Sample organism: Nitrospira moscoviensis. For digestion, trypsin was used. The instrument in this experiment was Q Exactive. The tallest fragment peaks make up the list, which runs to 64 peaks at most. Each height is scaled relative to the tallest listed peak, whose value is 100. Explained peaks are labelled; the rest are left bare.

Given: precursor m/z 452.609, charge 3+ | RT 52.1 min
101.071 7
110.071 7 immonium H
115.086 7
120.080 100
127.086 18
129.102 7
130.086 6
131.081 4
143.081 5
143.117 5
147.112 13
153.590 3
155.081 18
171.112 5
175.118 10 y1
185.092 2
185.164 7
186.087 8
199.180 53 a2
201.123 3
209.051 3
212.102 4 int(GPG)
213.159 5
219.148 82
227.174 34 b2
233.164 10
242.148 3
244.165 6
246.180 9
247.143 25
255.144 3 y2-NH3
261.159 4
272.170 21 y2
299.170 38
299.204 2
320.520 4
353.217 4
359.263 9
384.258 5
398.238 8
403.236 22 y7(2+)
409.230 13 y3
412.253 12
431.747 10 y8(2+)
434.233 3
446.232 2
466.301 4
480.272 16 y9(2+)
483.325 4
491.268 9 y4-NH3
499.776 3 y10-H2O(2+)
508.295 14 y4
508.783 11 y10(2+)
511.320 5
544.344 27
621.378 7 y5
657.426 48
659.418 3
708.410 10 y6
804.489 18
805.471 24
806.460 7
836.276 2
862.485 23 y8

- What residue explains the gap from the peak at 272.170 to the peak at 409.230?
  Measured gap 137.060 versus residue mass 137.059: a match to histidine (H).

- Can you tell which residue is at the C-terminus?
  R, that is, arginine.

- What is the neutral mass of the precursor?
  1354.805 Da, from (m/z − 1.00728) × 3.

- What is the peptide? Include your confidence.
  LLLGPGPSLVHPR (near certain, 99%)